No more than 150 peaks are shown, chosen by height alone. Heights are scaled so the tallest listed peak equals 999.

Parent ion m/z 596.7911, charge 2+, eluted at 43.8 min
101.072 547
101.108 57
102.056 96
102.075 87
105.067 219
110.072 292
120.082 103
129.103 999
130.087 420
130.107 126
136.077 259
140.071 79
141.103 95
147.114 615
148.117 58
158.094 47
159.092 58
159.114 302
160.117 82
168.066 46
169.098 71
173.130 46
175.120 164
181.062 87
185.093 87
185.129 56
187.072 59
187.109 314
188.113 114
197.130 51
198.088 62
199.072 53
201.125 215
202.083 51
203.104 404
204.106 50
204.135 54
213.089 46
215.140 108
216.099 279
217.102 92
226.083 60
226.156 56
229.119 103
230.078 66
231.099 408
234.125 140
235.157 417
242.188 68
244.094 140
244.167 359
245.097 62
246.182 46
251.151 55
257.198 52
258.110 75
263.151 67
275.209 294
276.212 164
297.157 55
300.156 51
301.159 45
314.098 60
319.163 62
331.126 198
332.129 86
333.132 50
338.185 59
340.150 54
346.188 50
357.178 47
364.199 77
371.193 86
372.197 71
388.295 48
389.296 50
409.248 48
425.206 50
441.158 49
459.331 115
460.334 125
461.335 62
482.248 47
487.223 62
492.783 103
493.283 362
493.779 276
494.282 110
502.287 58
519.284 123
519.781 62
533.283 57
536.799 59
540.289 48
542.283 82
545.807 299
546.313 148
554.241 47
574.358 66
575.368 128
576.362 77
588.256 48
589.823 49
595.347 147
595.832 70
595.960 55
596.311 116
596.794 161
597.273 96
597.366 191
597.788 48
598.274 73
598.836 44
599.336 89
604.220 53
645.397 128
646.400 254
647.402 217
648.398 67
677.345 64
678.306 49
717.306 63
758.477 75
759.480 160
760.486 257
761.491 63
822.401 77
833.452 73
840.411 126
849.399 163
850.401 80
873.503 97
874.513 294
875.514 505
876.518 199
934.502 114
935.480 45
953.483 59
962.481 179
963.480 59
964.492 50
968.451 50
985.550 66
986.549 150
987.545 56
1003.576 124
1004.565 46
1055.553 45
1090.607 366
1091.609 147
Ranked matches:
1) TELGDHMYVK (confidence 90%)
Modifications: none; Formula: C52H81N13O17S; Theoretical neutral mass: 1191.5594 Da; Explained intensity: 24%; Protein: Oxysterol-binding protein-like protein OBPalpha (OBPALPHA, Q9UW21); Protein positions: 224-233; Organism: Candida albicans; Observed mass: 1191.568 Da; Residues whose order the peaks leave open: T1-E2, G4-D5
Peak assignments: 147.114 = y1 | 246.182 = y2 | 409.248 = y3 | 540.289 = y4 | 677.345 = y5 | 849.399 = y7 | 425.206 = y7++ | 962.481 = y8 | 231.099 = b2 | 129.103 = y1-H2O | 130.087 = y1-NH3 | 213.089 = b2-H2O | 203.104 = a2 | 596.794 = precursor++ | 101.108 = imm(K) | 102.056 = imm(E) | 110.072 = imm(H) | 136.077 = imm(Y) | 130.107 = y1-H2O iso1 | 148.117 = y1 iso1 | 204.106 = a2 iso1 | 850.401 = y7 iso1 | 963.480 = y8 iso1

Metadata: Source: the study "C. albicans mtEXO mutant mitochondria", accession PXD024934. Source species: Candida albicans. Sample details: material: isolated mitochondria; extract: FASP trypsin digest. Protein digestion was performed with trypsin. Spectra were acquired by HCD fragmentation; the instrument was LTQ Orbitrap Elite.